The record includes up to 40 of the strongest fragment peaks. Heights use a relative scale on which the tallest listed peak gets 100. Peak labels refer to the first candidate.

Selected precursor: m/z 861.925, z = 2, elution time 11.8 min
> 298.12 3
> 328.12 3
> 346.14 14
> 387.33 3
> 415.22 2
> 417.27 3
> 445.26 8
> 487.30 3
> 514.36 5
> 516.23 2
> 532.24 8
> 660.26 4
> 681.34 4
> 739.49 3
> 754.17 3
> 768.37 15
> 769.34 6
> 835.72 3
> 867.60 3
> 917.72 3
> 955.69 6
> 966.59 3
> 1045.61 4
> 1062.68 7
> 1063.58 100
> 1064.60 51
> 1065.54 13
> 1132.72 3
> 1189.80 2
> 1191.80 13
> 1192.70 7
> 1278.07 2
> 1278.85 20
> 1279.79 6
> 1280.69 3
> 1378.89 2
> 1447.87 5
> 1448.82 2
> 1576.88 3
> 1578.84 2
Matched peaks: y5 681.34, y6 768.37, y7 867.60, y8 966.59, y9 1063.58, y10 1191.80, y11 1278.85, y13(2+) 754.17, b3 346.14, b4 445.26, b5 532.24, b6 660.26, b9 955.69, b11 1189.80, b13 1447.87, b14 1576.88, y3-H2O 387.33, y4-H2O 516.23, y9-H2O 1045.61, b3-H2O 328.12, b5-H2O 514.36, b7-H2O 739.49, a4 417.27, y6 iso1 769.34, y9 iso1 1064.60, y10 iso1 1192.70, y11 iso1 1279.79, b13 iso1 1448.82
Best candidate: SQ(+0.98)EVSKPVVSFEQ(+0.98)EK (confidence 95%)
Molecular formula: C75H119N17O29
Protein: Caprin family member 2 (Caprin2, A0ABK0M449)
Position in protein: 435-449
Order not fixed by the main ion series: S1-Q2, E12-Q13

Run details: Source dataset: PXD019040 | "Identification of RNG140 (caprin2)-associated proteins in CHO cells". Sample species: Rattus norvegicus. Conditions of this sample: strain: CHO; material: cells; genotype: stable expression of RNG140-GFP; treatment: anti-GFP immunoprecipitation; extract: immunoprecipitate, in-gel trypsin digest. Protease used: trypsin. The spectra were recorded on LTQ Orbitrap Elite. Fragments were measured at unit resolution, so match them within 0.5 m/z.